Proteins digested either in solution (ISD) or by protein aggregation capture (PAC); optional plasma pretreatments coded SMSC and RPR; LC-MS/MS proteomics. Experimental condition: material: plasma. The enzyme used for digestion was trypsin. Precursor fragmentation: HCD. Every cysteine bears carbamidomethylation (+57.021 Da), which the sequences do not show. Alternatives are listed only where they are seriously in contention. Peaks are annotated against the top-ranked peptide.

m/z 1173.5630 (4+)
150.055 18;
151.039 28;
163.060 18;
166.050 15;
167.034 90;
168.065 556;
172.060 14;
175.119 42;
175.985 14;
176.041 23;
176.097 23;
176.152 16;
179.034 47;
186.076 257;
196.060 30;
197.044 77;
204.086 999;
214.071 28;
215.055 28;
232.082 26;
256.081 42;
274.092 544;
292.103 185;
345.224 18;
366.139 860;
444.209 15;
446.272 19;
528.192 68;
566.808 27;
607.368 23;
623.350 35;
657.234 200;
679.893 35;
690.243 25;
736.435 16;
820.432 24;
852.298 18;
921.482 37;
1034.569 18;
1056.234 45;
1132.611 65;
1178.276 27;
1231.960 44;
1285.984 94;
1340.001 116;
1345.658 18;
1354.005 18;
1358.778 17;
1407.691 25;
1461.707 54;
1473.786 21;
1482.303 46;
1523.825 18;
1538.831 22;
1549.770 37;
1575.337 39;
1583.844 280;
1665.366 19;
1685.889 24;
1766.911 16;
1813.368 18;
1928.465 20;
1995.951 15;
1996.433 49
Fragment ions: 204.086 = HexNAc | 366.139 = HexHexNAc | 168.065 = HexNAc-2H2O | 1583.844 = Y1 2+ | 186.076 = HexNAc-H2O | 1285.984 = Y5 3+ | 528.192 = Hex2HexNAc | 1132.611 = b10 | 1482.303 = Y0 2+ | 1056.234 = Y1 3+ | 1231.960 = Y4 3+ | 175.119 = y1 | 921.482 = y8 | 679.893 = b12 2+ | 623.350 = b11 2+ | 566.808 = b10 2+ | 820.432 = y7 | 607.368 = b5 | 1928.465 = Y5 2+ | 446.272 = y4 | 345.224 = y3 | 1034.569 = y9 | 1358.778 = b12 | 736.435 = b13 2+
Candidate sequences:
* LSLHRPALEDLLLGSEANLTCTLTGLR carrying about 1728 Da of N-glycan of unsettled composition, 0.90
Neutral mass: 4690.223 Da